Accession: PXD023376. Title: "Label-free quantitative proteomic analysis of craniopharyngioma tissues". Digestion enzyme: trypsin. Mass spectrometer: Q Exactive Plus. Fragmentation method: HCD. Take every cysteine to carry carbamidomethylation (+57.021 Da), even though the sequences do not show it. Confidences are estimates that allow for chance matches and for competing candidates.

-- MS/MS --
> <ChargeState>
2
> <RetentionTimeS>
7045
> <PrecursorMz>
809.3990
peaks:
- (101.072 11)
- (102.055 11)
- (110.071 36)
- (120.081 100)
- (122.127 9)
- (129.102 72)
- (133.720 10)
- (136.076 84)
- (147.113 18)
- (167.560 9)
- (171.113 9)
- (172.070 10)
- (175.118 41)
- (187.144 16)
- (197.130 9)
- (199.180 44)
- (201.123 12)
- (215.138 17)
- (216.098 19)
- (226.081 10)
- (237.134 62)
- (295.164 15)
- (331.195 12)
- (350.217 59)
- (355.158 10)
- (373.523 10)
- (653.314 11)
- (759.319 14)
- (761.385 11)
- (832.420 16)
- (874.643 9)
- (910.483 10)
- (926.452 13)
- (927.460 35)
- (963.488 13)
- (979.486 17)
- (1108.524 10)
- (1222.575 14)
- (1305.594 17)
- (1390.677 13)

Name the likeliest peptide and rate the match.
VHLPQEGAFENTLY (confidence 0.99)

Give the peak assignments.
295.164 is y2 +LY, 237.134 is b2 +VH, 350.217 is b3 +L, 761.385 is b7, 832.420 is b8 +A, 979.486 is b9 +F, 1108.524 is b10 +E, 1222.575 is b11 +N, 1305.594 is b12-H2O, 653.314 is b12-H2O^2+, 187.144 is internal-TL-CO, 215.138 is internal-TL, 355.158 is internal-PQE, 102.055 is Imm-E, 110.071 is Imm-H, 120.081 is Imm-F, 136.076 is Imm-Y

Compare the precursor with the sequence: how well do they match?
m/z calculated: 809.3990. Resulting error: 0.0 ppm.

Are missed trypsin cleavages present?
No missed sites.